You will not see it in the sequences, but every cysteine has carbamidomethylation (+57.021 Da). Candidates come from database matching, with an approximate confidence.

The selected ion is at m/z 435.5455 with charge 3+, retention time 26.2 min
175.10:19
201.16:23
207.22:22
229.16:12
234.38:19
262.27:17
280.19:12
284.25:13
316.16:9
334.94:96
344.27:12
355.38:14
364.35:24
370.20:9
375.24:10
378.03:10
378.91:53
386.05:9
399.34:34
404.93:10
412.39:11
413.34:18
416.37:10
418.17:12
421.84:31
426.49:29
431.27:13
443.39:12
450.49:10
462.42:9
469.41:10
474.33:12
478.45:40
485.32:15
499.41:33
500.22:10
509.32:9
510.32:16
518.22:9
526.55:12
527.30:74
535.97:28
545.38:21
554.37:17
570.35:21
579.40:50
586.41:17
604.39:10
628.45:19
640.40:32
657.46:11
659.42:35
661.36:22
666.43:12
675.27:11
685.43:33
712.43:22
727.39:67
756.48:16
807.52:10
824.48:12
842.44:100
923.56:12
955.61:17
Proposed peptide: FSDLDSIQHSR (confidence 0.99)
PTMs: none; Share of listed intensity explained: 40%; Bond coverage: 10 of 10; Precursor neutral mass: 1303.615 Da
Ions assigned:
175.10  y1
207.22  a2
262.27  y2
364.35  y6++
399.34  y3
421.84  y7++
478.45  y8++
509.32  y4-H2O
527.30  y4
535.97  y9++
579.40  y10++
640.40  y5
727.39  y6
842.44  y7
955.61  y8

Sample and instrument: Cell pellet bead-beaten in RIPA buffer; proteins separated on 3-8% Tris-acetate gel, silver-stained, sliced by size range, reduced, alkylated, trypsin-digested in gel; nanoLC-MS/MS on Orbitrap Fusion Lumos. Sample details: run type: fraction series; organism: Candidatus Nanohaloarchaeum antarcticus with Halorubrum lacusprofundi (enrichment co-culture); material: cells (whole cell protein extract); extract: SDS-PAGE gel slice, in-gel trypsin digest; fraction: gel slice 95-175 kDa. Peptides were generated by digestion with trypsin. The experiment used Orbitrap Fusion Lumos as its mass spectrometer. MS2 resolution: low (0.5 m/z tolerance).